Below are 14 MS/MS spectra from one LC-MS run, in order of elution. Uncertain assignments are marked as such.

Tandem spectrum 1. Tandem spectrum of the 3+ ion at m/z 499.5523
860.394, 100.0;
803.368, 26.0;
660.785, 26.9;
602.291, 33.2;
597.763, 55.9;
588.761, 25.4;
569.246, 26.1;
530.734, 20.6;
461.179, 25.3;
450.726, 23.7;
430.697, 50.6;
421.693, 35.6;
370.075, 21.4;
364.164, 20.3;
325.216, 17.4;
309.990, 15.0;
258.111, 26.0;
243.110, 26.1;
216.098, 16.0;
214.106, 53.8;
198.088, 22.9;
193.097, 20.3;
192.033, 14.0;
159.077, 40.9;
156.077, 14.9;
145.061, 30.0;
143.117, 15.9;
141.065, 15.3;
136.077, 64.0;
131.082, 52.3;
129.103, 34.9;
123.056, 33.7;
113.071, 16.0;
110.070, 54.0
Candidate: ASGSGGGYGGGSGKSSHS [0.90]
Mods: none | Chemical formula: C58H89N21O26 | Bond coverage: 8 of 17 | Protein: Keratin, type I cytoskeletal 9 (KRT9, P35527) | Position in protein: 606-623 | Taxon: Homo sapiens
Peak identities:
y10: 860.394
immonium Y: 136.077
y14^2: 597.763
immonium H: 110.070
a2: 131.082
y10^2: 430.697
b2: 159.077
y10-H2O^2: 421.693
y6: 602.291
int. SG: 145.061
y16-H2O^2: 660.785
y2: 243.110
y13^2: 569.246
y9: 803.368
y14-H2O^2: 588.761
b3-H2O: 198.088
b3: 216.098
b2-H2O: 141.065

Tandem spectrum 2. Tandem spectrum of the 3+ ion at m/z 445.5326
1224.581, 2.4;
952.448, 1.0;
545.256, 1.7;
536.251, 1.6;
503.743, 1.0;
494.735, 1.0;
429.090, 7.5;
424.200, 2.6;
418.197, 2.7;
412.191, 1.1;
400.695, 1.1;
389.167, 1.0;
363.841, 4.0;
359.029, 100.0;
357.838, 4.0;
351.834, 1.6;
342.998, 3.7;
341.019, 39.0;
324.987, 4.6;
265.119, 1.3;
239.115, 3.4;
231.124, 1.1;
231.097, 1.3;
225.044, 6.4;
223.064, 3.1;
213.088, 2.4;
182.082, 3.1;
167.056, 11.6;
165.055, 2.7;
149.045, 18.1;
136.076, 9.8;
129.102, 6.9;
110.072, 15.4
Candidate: HTEAGGKHTSM(ox)Y [0.90]
Mods: oxidation on M11 | Chemical formula: C55H83N17O20S | Bond coverage: 3 of 11 | Protein: General transcription factor 3C polypeptide 5 (GTF3C5, Q9Y5Q8) | Position in protein: 135-146 | Taxon: Homo sapiens
Peak identities:
immonium H: 110.072
immonium Y: 136.076
b2: 239.115
y1: 182.082
precursor-CH4SO^3: 424.200
y2-CH4SO: 265.119
b8-H2O^2: 400.695
b10^2: 503.743
b10-H2O^2: 494.735

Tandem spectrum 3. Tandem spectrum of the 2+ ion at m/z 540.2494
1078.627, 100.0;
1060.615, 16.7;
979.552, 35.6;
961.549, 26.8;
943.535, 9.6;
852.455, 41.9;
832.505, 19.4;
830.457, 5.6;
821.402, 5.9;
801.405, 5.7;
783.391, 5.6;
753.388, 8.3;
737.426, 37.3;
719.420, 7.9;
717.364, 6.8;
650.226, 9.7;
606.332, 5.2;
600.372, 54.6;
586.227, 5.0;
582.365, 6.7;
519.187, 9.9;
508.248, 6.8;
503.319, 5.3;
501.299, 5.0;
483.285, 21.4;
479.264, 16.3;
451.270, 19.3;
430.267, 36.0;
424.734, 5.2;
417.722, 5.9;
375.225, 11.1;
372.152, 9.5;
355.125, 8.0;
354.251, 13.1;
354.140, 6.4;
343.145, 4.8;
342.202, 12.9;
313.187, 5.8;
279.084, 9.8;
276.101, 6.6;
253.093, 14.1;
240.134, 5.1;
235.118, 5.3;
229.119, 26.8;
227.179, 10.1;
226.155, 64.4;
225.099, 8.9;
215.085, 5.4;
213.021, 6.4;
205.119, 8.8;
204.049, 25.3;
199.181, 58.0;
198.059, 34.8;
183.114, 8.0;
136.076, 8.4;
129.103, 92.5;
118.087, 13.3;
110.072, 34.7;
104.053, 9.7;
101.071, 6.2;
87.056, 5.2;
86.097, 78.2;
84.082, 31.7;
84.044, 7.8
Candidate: M(ox)MQQDPKSV [0.50]; alternatively MM(ox)QQDPKSV [0.35]
Positional isomers that this scan does not fully resolve.
Protein: Nuclear receptor coactivator 6 (NCOA6, Q14686) | Position in protein: 1038-1046 | Taxon: Homo sapiens
Peak identities, assuming the first:
y4: 430.267
immonium K-NH3: 84.082
y1: 118.087
b2: 279.084
immonium M: 104.053
b5: 650.226
y2: 205.119
immonium Q-NH3: 84.044
precursor-CH4SO^2: 508.248
immonium Q: 101.071
y7: 801.405
y7-H2O: 783.391
b2-CH4SO: 215.085
b5-CH4SO: 586.227
b3-CH4SO: 343.145
Further peaks fit a co-eluting peptide: LLDHPKKEV (2+), giving b3 342.202, y3 375.225, b4 479.264, y4 503.319, y5 600.372, b7 832.505, y7 852.455, b8 961.549

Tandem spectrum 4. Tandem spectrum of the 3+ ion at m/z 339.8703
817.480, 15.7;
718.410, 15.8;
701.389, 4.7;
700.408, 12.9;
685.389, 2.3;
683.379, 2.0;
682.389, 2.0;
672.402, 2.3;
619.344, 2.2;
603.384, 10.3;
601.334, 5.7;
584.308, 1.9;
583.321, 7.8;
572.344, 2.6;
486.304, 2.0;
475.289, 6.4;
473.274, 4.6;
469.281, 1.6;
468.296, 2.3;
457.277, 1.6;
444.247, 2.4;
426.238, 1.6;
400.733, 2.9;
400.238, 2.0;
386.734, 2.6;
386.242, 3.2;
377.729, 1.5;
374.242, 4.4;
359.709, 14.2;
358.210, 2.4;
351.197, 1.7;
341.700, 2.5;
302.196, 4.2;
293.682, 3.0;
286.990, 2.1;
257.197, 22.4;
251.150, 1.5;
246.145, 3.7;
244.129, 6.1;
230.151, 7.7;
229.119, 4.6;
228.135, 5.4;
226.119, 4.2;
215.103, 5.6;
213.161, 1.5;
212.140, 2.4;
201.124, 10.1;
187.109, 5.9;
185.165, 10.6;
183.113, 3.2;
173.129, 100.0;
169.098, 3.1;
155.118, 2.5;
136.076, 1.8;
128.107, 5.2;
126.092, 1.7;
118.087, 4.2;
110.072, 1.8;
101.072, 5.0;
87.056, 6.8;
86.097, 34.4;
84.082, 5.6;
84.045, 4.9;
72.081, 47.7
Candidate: SLVDKTKQV [0.99]
Mods: none | Chemical formula: C44H80N12O15 | Bond coverage: 7 of 8 | Protein: Epsilon-sarcoglycan (SGCE, O43556) | Position in protein: 274-282 | Taxon: Homo sapiens
Peak identities:
a2: 173.129
immonium V: 72.081
immonium L/I: 86.097
y6: 718.410
y7: 817.480
y6^2: 359.709
y6-H2O: 700.408
int. LV-CO: 185.165
y5: 603.384
b2: 201.124
int. KT: 230.151
y4: 475.289
int. DK: 244.129
int. VD-CO: 187.109
int. VD: 215.103
immonium K-NH3: 84.082
y2-H2O: 228.135
immonium Q: 101.072
immonium Q-NH3: 84.045
y6-NH3: 701.389
int. DKTK: 473.274
y2-NH3: 229.119
y3: 374.242
y1: 118.087
y5^2: 302.196
y2: 246.145
b2-H2O: 183.113
y5-NH3^2: 293.682
y7-NH3^2: 400.733
b7^2: 386.734
int. VDKT: 444.247
int. KT-H2O: 212.140
int. TKQ: 358.210
int. KTKQ: 486.304
y7-H2O^2: 400.238
y6-NH3^2: 351.197
y4-H2O: 457.277
b7-H2O^2: 377.729
int. LV: 213.161

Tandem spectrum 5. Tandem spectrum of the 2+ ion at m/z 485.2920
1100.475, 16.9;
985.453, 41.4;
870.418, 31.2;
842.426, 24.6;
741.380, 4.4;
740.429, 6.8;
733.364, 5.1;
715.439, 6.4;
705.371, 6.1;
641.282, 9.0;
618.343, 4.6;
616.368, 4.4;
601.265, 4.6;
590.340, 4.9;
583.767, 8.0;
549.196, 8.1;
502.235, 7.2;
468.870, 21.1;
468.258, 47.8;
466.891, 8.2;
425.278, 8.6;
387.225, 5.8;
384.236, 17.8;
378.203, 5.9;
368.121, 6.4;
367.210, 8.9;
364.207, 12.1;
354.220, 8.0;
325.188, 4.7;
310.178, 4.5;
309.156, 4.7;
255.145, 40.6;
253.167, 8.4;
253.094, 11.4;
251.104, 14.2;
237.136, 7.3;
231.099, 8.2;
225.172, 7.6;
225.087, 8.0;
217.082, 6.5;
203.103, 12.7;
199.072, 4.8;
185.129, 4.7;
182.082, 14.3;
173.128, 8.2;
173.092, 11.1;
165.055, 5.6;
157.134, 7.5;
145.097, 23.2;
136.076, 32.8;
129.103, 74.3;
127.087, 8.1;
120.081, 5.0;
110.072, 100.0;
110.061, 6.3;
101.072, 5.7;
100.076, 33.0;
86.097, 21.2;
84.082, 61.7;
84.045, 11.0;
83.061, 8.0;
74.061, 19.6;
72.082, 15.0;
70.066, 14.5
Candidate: KTTSVVVHV [0.90]
Mods: none | Chemical formula: C43H76N12O13 | Bond coverage: 3 of 8 | Protein: Hemicentin-1 (HMCN1, Q96RW7) | Position in protein: 971-979 | Taxon: Homo sapiens
Peak identities:
immonium H: 110.072
immonium K-NH3: 84.082
y2: 255.145
y1-H2O: 100.076
immonium T: 74.061
immonium V: 72.082
y3: 354.220
y2-H2O: 237.136
y7: 740.429
b7: 715.439
b6: 616.368

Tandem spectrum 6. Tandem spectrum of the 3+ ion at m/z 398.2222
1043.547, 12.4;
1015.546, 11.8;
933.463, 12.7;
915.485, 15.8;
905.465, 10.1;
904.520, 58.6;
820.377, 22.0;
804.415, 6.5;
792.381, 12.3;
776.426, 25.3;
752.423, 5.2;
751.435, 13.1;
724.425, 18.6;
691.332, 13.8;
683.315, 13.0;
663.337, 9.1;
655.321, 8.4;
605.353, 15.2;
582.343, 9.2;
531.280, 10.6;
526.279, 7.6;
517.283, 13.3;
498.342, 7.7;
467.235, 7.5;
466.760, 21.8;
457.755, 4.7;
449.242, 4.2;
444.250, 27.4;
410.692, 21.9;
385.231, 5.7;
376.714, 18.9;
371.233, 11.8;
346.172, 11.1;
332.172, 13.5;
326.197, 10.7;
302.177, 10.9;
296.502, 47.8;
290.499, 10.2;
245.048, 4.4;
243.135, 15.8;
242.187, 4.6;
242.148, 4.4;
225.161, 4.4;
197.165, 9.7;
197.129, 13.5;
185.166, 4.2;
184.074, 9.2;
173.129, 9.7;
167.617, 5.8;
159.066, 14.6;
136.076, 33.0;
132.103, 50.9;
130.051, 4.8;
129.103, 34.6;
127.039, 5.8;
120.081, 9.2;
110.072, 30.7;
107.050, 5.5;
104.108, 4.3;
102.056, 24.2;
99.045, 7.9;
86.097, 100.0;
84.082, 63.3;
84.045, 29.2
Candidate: KLHSRFYEL [0.99]
Mods: none | Chemical formula: C56H85N15O14 | Bond coverage: 4 of 8 | Protein: Calcium and integrin-binding family member 2 (CIB2, O75838) | Position in protein: 29-37 | Taxon: Homo sapiens
Peak identities:
immonium L/I: 86.097
immonium K-NH3: 84.082
y1: 132.103
immonium Y: 136.076
immonium H: 110.072
immonium E-H2O: 84.045
immonium E: 102.056
b7^2: 466.760
b6-NH3^2: 376.714
y2-H2O: 243.135
b7-NH3: 915.485
b5-NH3: 605.353
b6-H2O: 751.435
y7-H2O: 933.463
b8-H2O: 1043.547
b8^2: 531.280
immonium F: 120.081
y7-H2O^2: 467.235
b6^2: 385.231
b6-NH3: 752.423
b7-H2O^2: 457.755
b2: 242.187
b2-NH3: 225.161

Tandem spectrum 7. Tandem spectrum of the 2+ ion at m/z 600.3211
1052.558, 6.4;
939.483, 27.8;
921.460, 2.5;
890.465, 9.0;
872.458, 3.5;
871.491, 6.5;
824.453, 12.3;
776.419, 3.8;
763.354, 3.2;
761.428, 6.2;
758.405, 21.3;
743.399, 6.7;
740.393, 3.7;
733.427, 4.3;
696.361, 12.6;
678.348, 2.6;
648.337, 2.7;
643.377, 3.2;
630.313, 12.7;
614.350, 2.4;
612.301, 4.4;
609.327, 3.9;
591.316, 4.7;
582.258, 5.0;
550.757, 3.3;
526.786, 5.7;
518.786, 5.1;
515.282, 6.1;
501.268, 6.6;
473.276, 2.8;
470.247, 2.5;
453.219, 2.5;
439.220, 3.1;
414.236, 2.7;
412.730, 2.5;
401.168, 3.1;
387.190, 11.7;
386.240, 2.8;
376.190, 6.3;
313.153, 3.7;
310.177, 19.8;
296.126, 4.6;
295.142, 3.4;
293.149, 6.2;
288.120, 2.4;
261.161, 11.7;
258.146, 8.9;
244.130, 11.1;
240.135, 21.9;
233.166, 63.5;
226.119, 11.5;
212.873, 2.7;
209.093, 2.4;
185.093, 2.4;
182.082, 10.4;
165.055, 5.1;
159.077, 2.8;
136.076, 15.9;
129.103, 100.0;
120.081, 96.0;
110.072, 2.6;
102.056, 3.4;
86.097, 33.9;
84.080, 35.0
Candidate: FLDKSGLEKY [0.99]
Mods: none | Chemical formula: C56H86N12O17 | Bond coverage: 9 of 9 | Protein: Class E basic helix-loop-helix protein 41 (BHLHE41, Q9C0J9) | Position in protein: 366-375 | Taxon: Homo sapiens
Peak identities:
immonium F: 120.081
a2: 233.166
immonium K-NH3: 84.080
immonium L/I: 86.097
y8: 939.483
int. EK-H2O: 240.135
y2: 310.177
immonium Y: 136.076
y6: 696.361
y7: 824.453
b2: 261.161
int. SGLE: 387.190
int. DK: 244.130
y1: 182.082
b8: 890.465
int. EK: 258.146
b9-NH3^2: 501.268
y9: 1052.558
b3: 376.190
y2-NH3: 293.149
b7: 761.428
y9^2: 526.786
b5: 591.316
a7: 733.427
y5: 609.327
b8-H2O: 872.458
immonium E: 102.056
y3: 439.220
int. KSGL: 386.240
b6: 648.337
y6-H2O: 678.348
y7^2: 412.730
y8^2: 470.247

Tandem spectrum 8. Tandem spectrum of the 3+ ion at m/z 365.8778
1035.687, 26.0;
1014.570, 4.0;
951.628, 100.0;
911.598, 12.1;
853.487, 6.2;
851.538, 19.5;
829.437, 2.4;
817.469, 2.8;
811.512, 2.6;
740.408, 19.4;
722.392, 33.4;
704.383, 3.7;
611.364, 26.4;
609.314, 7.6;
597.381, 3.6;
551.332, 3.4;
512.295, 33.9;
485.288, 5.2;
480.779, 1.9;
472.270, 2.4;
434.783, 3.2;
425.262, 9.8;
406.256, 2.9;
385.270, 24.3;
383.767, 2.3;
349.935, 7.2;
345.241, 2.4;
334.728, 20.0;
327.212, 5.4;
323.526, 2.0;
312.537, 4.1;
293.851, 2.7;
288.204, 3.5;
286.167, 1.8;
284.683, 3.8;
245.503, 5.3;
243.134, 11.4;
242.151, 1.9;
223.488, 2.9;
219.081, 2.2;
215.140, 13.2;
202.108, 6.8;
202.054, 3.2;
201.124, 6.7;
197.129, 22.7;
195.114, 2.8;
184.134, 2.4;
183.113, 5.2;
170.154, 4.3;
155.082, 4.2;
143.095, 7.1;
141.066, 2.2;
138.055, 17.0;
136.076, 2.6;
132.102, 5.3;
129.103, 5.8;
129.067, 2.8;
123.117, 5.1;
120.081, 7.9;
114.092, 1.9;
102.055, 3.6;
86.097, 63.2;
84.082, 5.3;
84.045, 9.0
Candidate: ELIEVSHRL [0.99]
Mods: none | Chemical formula: C48H82N14O15 | Bond coverage: 7 of 8 | Protein: Metallophosphoesterase 1 (MPPE1, Q53F39) | Position in protein: 213-221 | Taxon: Homo sapiens
Peak identities:
immonium L/I: 86.097
y4: 512.295
y6-H2O: 722.392
y5: 611.364
y6: 740.408
a2: 215.140
b2: 243.134
y3: 425.262
immonium E-H2O: 84.045
y7: 853.487
y1: 132.102
a1: 102.055
y2: 288.204
y1-H2O: 114.092

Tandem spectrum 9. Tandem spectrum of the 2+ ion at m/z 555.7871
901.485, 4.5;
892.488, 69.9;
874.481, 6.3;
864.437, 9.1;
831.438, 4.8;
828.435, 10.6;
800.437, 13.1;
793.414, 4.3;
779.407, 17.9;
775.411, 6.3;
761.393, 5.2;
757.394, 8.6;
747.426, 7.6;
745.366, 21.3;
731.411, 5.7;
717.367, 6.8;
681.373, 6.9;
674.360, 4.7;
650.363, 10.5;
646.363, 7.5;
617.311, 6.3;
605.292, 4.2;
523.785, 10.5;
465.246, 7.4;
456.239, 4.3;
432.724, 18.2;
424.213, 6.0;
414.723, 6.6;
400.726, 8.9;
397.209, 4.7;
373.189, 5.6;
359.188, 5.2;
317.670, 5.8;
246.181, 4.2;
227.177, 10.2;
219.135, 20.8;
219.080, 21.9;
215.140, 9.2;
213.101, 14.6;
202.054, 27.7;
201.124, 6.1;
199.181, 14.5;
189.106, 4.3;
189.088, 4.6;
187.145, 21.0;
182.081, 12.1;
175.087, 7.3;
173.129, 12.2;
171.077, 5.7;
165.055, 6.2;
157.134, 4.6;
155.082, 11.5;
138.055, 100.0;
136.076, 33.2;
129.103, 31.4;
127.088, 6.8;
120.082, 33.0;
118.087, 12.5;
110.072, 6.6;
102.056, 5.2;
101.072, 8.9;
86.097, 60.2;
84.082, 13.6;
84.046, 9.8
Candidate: AM(ox)LERQFTV [0.99]
Mods: oxidation on M2 | Chemical formula: C48H79N13O15S | Bond coverage: 7 of 8 | Protein: Protein N-lysine methyltransferase METTL21A (METTL21A, Q8WXB1) | Position in protein: 185-193 | Taxon: Homo sapiens
Peak identities:
y7: 892.488
immonium L/I: 86.097
immonium F: 120.082
b2: 219.080
b6: 745.366
y2: 219.135
y6: 779.407
y1: 118.087
b2-CH4SO: 155.082
b7-CH4SO: 828.435
y5: 650.363
precursor-CH4SO^2: 523.785
immonium E-H2O: 84.046
immonium Q: 101.072
b6-CH4SO: 681.373
y7-H2O: 874.481
b5: 617.311
y2-H2O: 201.124
b6^2: 373.189
immonium E: 102.056
y6-H2O: 761.393
b4-CH4SO: 397.209

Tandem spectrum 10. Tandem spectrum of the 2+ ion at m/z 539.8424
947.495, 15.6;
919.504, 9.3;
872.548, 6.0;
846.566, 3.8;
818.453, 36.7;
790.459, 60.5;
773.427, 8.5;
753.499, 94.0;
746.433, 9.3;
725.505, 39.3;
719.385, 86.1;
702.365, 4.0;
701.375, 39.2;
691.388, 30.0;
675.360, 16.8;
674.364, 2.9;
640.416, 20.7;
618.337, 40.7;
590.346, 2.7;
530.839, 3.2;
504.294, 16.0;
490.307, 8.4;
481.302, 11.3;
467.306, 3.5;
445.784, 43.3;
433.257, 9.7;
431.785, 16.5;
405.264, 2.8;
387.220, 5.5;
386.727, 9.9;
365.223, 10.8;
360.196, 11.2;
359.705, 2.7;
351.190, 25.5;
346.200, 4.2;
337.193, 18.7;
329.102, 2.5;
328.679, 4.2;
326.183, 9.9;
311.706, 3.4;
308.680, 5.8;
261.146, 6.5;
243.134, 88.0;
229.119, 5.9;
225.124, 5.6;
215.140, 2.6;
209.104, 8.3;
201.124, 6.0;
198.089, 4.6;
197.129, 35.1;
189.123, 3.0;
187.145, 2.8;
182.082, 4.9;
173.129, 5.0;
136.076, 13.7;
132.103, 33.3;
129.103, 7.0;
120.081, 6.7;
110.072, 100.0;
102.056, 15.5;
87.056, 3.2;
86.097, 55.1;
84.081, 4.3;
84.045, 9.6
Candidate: RVLLTGLHAV [0.90]
Mods: none | Chemical formula: C49H87N15O12 | Bond coverage: 4 of 9
Peak identities:
immonium H: 110.072
b7: 753.499
immonium L/I: 86.097
b8^2: 445.784
a7: 725.505
b6: 640.416
b9^2: 481.302
y3: 326.183
b8-H2O: 872.548
b6-H2O^2: 311.706
precursor-H2O^2: 530.839
y2: 189.123

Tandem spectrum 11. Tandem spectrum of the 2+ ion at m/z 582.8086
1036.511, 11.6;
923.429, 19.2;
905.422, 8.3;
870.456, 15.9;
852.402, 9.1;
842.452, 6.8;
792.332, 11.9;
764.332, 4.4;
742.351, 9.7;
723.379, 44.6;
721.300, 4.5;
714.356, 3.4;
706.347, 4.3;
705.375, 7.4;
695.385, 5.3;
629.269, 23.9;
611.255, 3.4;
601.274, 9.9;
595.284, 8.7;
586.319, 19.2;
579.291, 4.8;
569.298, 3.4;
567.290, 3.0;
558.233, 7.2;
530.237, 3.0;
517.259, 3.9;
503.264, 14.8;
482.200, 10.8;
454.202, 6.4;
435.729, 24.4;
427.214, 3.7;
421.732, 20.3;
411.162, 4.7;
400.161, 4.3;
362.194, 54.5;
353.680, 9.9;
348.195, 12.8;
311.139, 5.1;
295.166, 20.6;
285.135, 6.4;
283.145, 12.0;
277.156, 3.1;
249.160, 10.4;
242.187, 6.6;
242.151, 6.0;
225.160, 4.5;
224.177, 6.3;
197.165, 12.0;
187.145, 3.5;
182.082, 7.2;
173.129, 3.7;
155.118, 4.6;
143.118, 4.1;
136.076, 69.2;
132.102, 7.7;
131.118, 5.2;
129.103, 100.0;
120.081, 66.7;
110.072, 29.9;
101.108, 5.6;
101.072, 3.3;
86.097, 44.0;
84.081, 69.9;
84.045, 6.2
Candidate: KLASADHFYL [0.99]
Mods: none | Chemical formula: C55H81N13O15 | Bond coverage: 7 of 9 | Protein: Inverted formin-2 (INF2, Q27J81) | Position in protein: 697-706 | Taxon: Homo sapiens
Peak identities:
immonium K-NH3: 84.081
immonium Y: 136.076
immonium F: 120.081
b7^2: 362.194
b7: 723.379
immonium L/I: 86.097
immonium H: 110.072
b8^2: 435.729
y2: 295.166
b6: 586.319
y8: 923.429
b8: 870.456
int. FY-CO: 283.145
y9: 1036.511
b7-NH3^2: 353.680
y7: 852.402
y8-H2O: 905.422
y1: 132.102
b7-H2O: 705.375
a8: 842.452
b2: 242.187
int. HF: 285.135
b2-H2O: 224.177
a1: 101.108
a7: 695.385
int. FY: 311.139
y4: 579.291
int. SADH: 411.162
b2-NH3: 225.160
b7-NH3: 706.347
int. DHF: 400.161
b9^2: 517.259
b8-NH3^2: 427.214
b6-NH3: 569.298
y2-H2O: 277.156

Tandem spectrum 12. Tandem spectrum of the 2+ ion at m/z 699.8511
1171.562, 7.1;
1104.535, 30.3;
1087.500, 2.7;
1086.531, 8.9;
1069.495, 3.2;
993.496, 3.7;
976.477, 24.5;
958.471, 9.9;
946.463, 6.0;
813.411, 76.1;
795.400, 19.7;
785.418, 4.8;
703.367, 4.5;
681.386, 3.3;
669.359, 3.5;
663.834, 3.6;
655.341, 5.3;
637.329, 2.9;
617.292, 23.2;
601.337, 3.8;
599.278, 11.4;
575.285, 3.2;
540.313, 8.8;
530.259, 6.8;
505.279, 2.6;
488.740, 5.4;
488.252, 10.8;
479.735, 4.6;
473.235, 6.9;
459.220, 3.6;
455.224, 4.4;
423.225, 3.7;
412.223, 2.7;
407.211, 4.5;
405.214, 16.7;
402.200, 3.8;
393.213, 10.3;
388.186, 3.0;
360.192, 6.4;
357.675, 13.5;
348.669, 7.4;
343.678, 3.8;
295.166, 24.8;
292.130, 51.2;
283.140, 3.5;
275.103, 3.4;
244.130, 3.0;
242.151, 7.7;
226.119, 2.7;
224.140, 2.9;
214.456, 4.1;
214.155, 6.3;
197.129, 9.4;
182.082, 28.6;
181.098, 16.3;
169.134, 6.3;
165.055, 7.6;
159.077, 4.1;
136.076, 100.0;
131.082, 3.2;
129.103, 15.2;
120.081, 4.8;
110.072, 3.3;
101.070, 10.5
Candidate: ASDKAGSPVYQLY [0.99]
Mods: none | Chemical formula: C63H95N15O21 | Bond coverage: 10 of 12 | Protein: Ubiquitin carboxyl-terminal hydrolase 21 (USP21, Q9UK80) | Position in protein: 493-505 | Taxon: Homo sapiens
Peak identities:
immonium Y: 136.076
b9: 813.411
int. YQ: 292.130
b11: 1104.535
y1: 182.082
y2: 295.166
b10: 976.477
b7: 617.292
b9-H2O: 795.400
y3-H2O: 405.214
b8^2: 357.675
b7-H2O: 599.278
int. PVYQ: 488.252
b10-H2O: 958.471
int. PV: 197.129
b11-H2O: 1086.531
int. QL: 242.151
b8-H2O^2: 348.669
b5: 473.235
b6: 530.259
int. PVY: 360.192
int. PV-CO: 169.134
int. QL-CO: 214.155
b10^2: 488.740
a9: 785.418
b10-H2O^2: 479.735
b9^2: 407.211
b5-H2O: 455.224
b2: 159.077
int. PVYQL: 601.337
b4: 402.200
y3: 423.225
a2: 131.082
int. DK: 244.130
b11-NH3: 1087.500

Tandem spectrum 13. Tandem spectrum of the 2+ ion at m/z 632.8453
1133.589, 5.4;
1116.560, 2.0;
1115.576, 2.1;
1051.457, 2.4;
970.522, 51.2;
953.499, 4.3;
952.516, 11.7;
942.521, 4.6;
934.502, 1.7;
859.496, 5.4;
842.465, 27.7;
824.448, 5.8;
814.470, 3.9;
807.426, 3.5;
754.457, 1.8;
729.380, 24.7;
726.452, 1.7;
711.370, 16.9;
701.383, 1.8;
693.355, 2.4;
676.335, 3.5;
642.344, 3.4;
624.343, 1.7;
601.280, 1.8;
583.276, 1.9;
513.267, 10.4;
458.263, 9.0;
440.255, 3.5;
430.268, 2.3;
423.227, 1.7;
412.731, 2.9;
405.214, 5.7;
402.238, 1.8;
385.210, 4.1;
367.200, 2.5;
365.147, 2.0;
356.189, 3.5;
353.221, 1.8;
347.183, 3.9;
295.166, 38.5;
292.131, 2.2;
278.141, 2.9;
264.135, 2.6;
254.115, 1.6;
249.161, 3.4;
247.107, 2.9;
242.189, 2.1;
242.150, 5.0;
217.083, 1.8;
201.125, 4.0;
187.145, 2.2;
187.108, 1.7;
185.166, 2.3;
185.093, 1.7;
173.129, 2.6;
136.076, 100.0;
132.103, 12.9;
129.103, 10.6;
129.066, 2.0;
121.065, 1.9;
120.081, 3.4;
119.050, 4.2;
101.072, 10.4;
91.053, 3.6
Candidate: KLSEPSSLQYL [0.99]
Mods: none | Chemical formula: C57H93N13O19 | Bond coverage: 7 of 10 | Protein: 3-hydroxy-3-methylglutaryl-coenzyme A reductase (HMGCR, P04035) | Position in protein: 502-512 | Taxon: Homo sapiens
Peak identities:
immonium Y: 136.076
b9: 970.522
y2: 295.166
b8: 842.465
b7: 729.380
b7-H2O: 711.370
y1: 132.103
b9-H2O: 952.516
int. PSSLQ: 513.267
immonium Q: 101.072
b4: 458.263
b8-H2O: 824.448
y3-H2O: 405.214
b10: 1133.589
int. LQ: 242.150
b9-NH3: 953.499
int. PSSL: 385.210
int. LS: 201.125
a8: 814.470
b4-H2O: 440.255
int. PSSLQY: 676.335
y7: 807.426
b7-H2O^2: 356.189
b6: 642.344
b8-H2O^2: 412.731
int. LS-CO: 173.129
int. QY-CO: 264.135
y6-NH3: 693.355
a4: 430.268
int. QY: 292.131
b10-H2O: 1115.576
b2: 242.189
b10-NH3: 1116.560
a7: 701.383
int. SE: 217.083
b6-H2O: 624.343
int. PS: 185.093
y3: 423.227

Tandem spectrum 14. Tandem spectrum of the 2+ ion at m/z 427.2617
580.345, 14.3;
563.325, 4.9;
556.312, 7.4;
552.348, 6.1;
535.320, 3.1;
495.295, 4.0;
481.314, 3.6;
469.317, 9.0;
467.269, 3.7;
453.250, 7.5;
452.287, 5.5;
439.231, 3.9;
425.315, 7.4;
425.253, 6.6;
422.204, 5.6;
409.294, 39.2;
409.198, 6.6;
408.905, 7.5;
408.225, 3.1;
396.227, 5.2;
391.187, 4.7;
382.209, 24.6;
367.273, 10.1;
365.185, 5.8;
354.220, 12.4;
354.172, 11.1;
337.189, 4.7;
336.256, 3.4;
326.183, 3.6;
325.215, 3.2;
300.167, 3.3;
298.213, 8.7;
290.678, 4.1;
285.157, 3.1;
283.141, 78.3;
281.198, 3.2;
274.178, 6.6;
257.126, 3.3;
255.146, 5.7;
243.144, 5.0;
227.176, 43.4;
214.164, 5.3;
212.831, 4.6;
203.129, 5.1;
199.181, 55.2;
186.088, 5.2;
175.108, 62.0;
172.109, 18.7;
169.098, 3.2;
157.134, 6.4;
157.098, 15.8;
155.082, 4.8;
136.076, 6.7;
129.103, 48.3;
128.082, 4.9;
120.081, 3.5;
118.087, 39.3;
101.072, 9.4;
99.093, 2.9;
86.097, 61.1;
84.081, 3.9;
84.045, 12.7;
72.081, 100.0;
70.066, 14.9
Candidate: LLAPGQVGV [0.99]
Mods: none | Chemical formula: C39H68N10O11 | Bond coverage: 6 of 8 | Protein: Protein capicua homolog (CIC, Q96RK0) | Position in protein: 1973-1981 | Taxon: Homo sapiens
Peak identities:
immonium V: 72.081
int. PGQ: 283.141
y2: 175.108
immonium L/I: 86.097
a2: 199.181
b2: 227.176
y1: 118.087
int. PGQV: 382.209
y2-H2O: 157.098
immonium P: 70.066
b6: 580.345
immonium Q-NH3: 84.045
immonium Q: 101.072
b3: 298.213
y6: 556.312
y3: 274.178
a6: 552.348
b5: 452.287
int. GQ: 186.088
b6-NH3: 563.325
int. PG: 155.082
int. PGQVG: 439.231
int. AP: 169.098
int. GQV: 285.157

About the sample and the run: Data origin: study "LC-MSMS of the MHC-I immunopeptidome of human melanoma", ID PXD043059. In terms of species, the sample is from Homo sapiens. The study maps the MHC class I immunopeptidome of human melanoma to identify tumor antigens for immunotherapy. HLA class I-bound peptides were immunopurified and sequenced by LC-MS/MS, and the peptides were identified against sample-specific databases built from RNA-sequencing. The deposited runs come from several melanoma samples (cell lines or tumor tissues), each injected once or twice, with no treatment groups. Tissue or cell lysis in CHAPS buffer, MHC I immunoprecipitation with W6/32 antibody beads, acid elution, C18 stage-tip peptide isolation; nanoLC-MS/MS on Orbitrap (Q Exactive HF / HF-X), positive mode, data-dependent acquisition. Sample conditions: extract: MHC class I immunoprecipitated peptides. Protease: none.